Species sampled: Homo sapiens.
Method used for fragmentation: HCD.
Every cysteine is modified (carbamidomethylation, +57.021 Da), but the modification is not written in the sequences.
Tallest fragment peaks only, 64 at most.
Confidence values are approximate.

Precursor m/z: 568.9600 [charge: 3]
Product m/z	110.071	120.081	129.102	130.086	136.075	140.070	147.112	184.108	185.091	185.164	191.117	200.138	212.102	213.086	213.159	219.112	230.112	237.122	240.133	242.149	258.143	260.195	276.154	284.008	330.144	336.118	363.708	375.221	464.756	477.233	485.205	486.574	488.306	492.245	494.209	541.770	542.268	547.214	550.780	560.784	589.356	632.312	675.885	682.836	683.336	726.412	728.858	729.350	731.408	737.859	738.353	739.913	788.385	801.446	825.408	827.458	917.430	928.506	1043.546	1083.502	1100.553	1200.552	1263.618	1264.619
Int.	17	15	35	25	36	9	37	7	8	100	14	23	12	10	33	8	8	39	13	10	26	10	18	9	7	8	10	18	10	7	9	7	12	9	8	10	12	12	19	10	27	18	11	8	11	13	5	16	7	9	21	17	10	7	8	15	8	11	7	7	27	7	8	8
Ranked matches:
* VLQTYGDTTHTLVEK, 99%
Precursor error: -8.7 ppm; Backbone bonds with an ion: 12 of 14; Organism: Homo sapiens; Neutral mass: 1703.858 Da; Residues whose order the peaks leave open: V1-L2, G6-D7
Fragment ions: 147.112 (y1), 276.154 (y2), 375.221 (y3), 488.306 (y4), 589.356 (y5), 726.412 (y6), 363.708 (y6++), 827.458 (y7), 928.506 (y8), 464.756 (y8++), 1100.553 (y10), 550.780 (y10++), 1263.618 (y11), 632.312 (y11++), 682.836 (y12++), 213.159 (b2), 129.102 (y1-H2O), 130.086 (y1-NH3), 258.143 (y2-H2O), 541.770 (y10-H2O++), 542.268 (y10-NH3++), 737.859 (y13-H2O++), 738.353 (y13-NH3++), 1200.552 (b11-NH3), 185.164 (a2), 212.102 (internal QT-H2O), 230.112 (internal QT), 242.149 (internal LQ), 336.118 (internal YGD), 110.071 (Imm-H), 136.075 (Imm-Y), 683.336 (y12++ iso1), 1264.619 (y11 iso1)